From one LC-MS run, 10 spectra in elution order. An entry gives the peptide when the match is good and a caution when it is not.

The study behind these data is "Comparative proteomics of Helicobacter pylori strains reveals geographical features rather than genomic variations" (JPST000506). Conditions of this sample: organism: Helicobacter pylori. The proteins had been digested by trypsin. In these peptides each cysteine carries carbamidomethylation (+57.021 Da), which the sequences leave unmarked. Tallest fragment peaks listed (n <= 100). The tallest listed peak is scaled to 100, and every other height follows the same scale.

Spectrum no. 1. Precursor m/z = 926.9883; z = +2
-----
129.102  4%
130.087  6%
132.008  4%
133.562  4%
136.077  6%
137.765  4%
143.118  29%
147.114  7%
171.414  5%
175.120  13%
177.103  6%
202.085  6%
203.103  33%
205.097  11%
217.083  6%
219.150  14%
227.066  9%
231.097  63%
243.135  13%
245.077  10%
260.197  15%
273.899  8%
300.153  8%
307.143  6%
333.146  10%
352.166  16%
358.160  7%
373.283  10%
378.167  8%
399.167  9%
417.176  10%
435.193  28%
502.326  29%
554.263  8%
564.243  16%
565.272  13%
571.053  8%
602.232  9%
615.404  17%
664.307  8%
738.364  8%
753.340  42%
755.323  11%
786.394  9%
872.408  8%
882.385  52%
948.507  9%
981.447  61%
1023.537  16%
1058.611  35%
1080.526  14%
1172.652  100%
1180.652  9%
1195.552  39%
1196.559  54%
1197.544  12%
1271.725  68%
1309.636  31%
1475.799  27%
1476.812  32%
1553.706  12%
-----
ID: TEFGFVNSNELLEILK (prob. 99%)
Precursor error: +0.1 ppm
Bonds covered: 12 of 15
Peak identities: 129.102 [y1-H2O]; 130.087 [y1-NH3]; 147.114 [y1]; 177.103 [internal-FG-CO]; 203.103 [a2]; 205.097 [internal-FG]; 231.097 [b2]; 243.135 [internal-EL]; 260.197 [y2]; 352.166 [internal-FGF]; 373.283 [y3]; 378.167 [b3]; 417.176 [b4-H2O]; 435.193 [b4]; 502.326 [y4]; 564.243 [b5-H2O]; 615.404 [y5]; 882.385 [b8]; 1058.611 [y9]; 1172.652 [y10]; 1271.725 [y11]; 1475.799 [y13]; 1476.812 [y13 M+1]

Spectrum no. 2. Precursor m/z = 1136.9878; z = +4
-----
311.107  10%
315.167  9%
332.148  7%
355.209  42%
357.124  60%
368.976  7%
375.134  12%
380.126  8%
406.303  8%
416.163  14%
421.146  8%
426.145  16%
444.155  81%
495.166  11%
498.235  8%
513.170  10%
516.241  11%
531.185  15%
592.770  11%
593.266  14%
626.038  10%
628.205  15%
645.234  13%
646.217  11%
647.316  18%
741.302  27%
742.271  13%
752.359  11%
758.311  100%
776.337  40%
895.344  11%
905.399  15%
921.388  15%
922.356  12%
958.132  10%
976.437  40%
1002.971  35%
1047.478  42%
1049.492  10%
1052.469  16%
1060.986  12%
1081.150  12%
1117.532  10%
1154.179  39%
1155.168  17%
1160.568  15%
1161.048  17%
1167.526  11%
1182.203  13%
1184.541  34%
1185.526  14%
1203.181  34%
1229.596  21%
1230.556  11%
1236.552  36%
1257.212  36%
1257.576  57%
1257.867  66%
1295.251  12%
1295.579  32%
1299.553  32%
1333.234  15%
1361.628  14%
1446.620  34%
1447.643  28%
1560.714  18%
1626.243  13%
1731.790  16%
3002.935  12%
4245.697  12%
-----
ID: EMNSSNLYMSM[+15.9949]SSWCYTHSLDGAGLFLFDHAAEEYEHAK (prob. 60%) / EMNSSNLYM[+15.9949]SMSSWCYTHSLDGAGLFLFDHAAEEYEHAK (prob. 20%) / EMNSSNLYMSMSSWCYTHSLDGSGLFLFDHAAEEYEHAK (prob. 5%)
Peak identities (first sequence): 315.167 [internal-SNL]; 355.209 [y3]; 357.124 [b3-H2O]; 375.134 [b3]; 444.155 [b4-H2O]; 531.185 [b5-H2O]; 592.770 [y10++]; 593.266 [y10++ M+1]; 645.234 [b6-H2O]; 646.217 [b6-NH3]; 647.316 [y5]; 758.311 [b7-H2O]; 776.337 [b7]; 905.399 [y7]; 921.388 [b8-H2O]; 922.356 [b8-NH3]; 976.437 [y8]; 1002.971 [y18++]; 1047.478 [y9]; 1081.150 [y28+++]; 1160.568 [y21++]; 1167.526 [y10-NH3]; 1184.541 [y10]; 1257.212 [b33+++]; 1299.553 [y11]; 1446.620 [y12]

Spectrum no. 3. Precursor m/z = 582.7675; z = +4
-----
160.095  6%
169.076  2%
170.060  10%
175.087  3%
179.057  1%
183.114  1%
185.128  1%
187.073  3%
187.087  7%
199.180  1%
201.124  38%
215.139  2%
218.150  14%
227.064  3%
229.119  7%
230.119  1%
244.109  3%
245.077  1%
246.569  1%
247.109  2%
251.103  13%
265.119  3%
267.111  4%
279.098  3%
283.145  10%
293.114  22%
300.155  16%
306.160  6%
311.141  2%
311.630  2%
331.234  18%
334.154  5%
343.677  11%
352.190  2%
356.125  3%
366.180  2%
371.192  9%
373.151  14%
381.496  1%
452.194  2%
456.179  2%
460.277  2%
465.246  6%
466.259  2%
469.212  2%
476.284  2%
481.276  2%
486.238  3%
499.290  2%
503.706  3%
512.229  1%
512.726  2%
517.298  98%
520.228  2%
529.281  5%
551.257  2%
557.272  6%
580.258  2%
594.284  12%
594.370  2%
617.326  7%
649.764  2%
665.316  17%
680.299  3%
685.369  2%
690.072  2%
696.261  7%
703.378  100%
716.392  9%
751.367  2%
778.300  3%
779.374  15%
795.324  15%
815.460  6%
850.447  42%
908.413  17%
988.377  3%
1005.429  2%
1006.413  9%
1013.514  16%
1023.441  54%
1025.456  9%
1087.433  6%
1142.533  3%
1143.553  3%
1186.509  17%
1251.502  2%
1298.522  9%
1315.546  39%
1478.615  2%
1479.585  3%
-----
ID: DLVYEANEDYEHFWGELAK (prob. 90%)
Precursor error: +1.1 ppm
Bonds covered: 7 of 18
Peak identities: 185.128 [internal-LA]; 187.073 [internal-GE]; 201.124 [a2]; 218.150 [y2]; 227.064 [internal-ED-H2O]; 229.119 [b2]; 244.109 [internal-WG]; 245.077 [internal-ED]; 251.103 [internal-DY-CO]; 265.119 [internal-YE-CO]; 267.111 [internal-EH]; 279.098 [internal-DY]; 293.114 [internal-YE]; 300.155 [internal-GEL]; 306.160 [internal-FW-CO]; 331.234 [y3]; 334.154 [internal-FW]; 343.677 [y6-NH3++]; 352.190 [y6++]; 371.192 [internal-GELA]; 373.151 [internal-WGE]; 460.277 [y4]; 486.238 [internal-WGEL]; 499.290 [y5-H2O]; 517.298 [y5]; 685.369 [y6-H2O]; 703.378 [y6]; 850.447 [y7]; 1478.615 [b12]
Probably mixed in: APLAQIAINAGYDGGVVVNEVQK, 4+, precursor 582.32. Ions: 481.276 [b5]; 617.326 [y5]; 716.392 [y6]; 815.460 [y7]

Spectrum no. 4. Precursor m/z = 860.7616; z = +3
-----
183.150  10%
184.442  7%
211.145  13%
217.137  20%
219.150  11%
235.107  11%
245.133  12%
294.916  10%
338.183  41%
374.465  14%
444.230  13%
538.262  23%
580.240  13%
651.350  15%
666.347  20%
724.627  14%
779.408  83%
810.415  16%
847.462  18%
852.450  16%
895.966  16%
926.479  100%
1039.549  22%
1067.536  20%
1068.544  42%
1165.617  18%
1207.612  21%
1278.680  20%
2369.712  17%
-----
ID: VSMEGVEDRPGIAAEIFGALAEYR (prob. 90%)
Precursor error: -2.3 ppm
Bonds covered: 7 of 23
Peak identities: 338.183 [y2]; 538.262 [y4]; 651.350 [y5]; 779.408 [y7]; 926.479 [y8]; 1039.549 [y9]; 1067.536 [y20++]

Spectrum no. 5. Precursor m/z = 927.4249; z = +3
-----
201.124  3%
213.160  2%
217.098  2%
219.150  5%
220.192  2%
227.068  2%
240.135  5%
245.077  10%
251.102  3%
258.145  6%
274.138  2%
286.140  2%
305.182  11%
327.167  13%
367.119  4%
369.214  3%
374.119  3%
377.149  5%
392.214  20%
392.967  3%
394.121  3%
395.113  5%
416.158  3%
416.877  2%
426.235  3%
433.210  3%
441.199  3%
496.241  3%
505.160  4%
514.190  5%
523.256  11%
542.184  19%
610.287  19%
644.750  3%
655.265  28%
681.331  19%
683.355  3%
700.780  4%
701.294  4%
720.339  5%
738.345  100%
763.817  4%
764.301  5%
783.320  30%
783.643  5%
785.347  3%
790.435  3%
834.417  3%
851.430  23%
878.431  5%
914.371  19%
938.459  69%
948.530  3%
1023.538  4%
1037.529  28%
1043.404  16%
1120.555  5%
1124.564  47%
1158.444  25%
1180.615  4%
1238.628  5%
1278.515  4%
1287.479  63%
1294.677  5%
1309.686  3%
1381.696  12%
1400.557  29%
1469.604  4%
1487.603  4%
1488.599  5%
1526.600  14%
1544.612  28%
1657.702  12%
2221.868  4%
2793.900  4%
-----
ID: DEKILVCGMSDISLSDM[+15.9949]DYSLSSAK (prob. 55%) / none of these (prob. 45%)
Peak identities: 201.124 [y2-NH3]; 227.068 [b2-H2O]; 245.077 [b2]; 305.182 [y3]; 392.214 [y4]; 681.331 [b12++]

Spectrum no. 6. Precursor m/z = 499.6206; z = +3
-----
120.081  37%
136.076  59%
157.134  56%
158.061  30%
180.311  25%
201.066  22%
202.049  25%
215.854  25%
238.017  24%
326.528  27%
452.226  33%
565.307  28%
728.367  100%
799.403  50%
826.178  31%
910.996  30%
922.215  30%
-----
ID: ALLSSLIAYLNYR (prob. 90%)
Precursor error: +0.1 ppm
Bonds covered: 4 of 12
Peak identities: 136.076 [imm. Y]; 157.134 [a2]; 452.226 [y3]; 565.307 [y4]; 728.367 [y5]; 799.403 [y6]

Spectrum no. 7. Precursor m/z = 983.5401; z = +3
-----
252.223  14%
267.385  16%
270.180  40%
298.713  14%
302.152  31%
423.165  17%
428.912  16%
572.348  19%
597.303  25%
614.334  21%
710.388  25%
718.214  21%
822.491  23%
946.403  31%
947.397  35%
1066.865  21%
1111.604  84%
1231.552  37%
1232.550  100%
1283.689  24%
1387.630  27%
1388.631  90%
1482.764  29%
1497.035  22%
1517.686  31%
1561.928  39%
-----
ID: GIVVMNIPTANTIAAVELTM[+15.9949]AHLINAVR (prob. 60%) / none of these (prob. 40%)
Peak identities: 270.180 [b3]; 572.348 [y5]; 597.303 [b6-NH3]; 614.334 [b6]; 710.388 [b7-NH3]; 822.491 [y7]; 1111.604 [y21++]

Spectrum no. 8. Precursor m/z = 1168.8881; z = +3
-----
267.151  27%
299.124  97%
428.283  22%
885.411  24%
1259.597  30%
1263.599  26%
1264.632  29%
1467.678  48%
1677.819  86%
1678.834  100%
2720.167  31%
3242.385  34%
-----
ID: FFNTAYVYHPYHWTPIGFMDDIQNWTLK (prob. 60%) / none of these (prob. 40%)
Peak identities: 267.151 [a2]; 1263.599 [y10]; 1467.678 [y12]; 1677.819 [y14]; 1678.834 [y14 M+1]

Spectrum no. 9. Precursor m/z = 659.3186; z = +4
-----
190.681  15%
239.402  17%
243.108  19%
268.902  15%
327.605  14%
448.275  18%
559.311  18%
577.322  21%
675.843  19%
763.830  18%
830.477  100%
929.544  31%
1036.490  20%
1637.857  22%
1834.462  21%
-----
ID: AGFTSVMIDASHHAFEENLELTSK (prob. 60%) / none of these (prob. 40%)
Peak identities: 448.275 [y4]; 559.311 [y5-H2O]; 577.322 [y5]; 1036.490 [y18++]

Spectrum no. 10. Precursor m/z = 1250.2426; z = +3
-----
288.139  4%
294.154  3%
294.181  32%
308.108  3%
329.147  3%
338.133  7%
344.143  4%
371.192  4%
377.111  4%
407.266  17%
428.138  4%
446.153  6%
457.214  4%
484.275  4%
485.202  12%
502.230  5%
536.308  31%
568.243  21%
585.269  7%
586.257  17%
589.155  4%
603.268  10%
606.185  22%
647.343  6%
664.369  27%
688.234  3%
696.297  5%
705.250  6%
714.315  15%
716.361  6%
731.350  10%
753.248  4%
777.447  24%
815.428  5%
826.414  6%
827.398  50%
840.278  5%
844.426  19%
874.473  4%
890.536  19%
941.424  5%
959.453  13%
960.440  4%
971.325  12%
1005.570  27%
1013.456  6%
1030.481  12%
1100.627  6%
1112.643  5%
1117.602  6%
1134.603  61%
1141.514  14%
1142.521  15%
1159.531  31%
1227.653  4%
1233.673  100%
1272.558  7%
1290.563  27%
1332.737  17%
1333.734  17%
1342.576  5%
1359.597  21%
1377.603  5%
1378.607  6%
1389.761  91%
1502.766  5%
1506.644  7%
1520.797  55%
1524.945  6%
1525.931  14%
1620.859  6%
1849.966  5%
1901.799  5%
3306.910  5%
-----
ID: QPEFTQIDAEMSFCSENDVMGVVEDLLQEIFK (prob. 99%)
Precursor error: +1.7 ppm
Bonds covered: 21 of 31
Peak identities: 288.139 [internal-VMG]; 294.181 [y2]; 308.108 [internal-FC]; 329.147 [internal-NDV]; 338.133 [b3-NH3]; 344.143 [internal-VED]; 371.192 [internal-LQE]; 377.111 [internal-CSE]; 407.266 [y3]; 446.153 [internal-SEND]; 484.275 [internal-LLQE]; 485.202 [b4-NH3]; 502.230 [b4]; 536.308 [y4]; 585.269 [b5-H2O]; 586.257 [b5-NH3]; 603.268 [b5]; 647.343 [y5-NH3]; 664.369 [y5]; 714.315 [b6-NH3]; 716.361 [internal-PEFTQI]; 731.350 [b6]; 777.447 [y6]; 826.414 [b7-H2O]; 827.398 [b7-NH3]; 844.426 [b7]; 890.536 [y7]; 941.424 [b8-H2O]; 959.453 [b8]; 1005.570 [y8]; 1013.456 [b9-NH3]; 1030.481 [b9]; 1134.603 [y9]; 1141.514 [b10-H2O]; 1142.521 [b10-NH3]; 1159.531 [b10]; 1233.673 [y10]; 1272.558 [b11-H2O]; 1290.563 [b11]; 1332.737 [y11]; 1333.734 [y11 M+1]; 1359.597 [b12-H2O]; 1377.603 [b12]; 1378.607 [b12 M+1]; 1389.761 [y12]; 1502.766 [y13-H2O]; 1506.644 [b13-H2O]; 1520.797 [y13]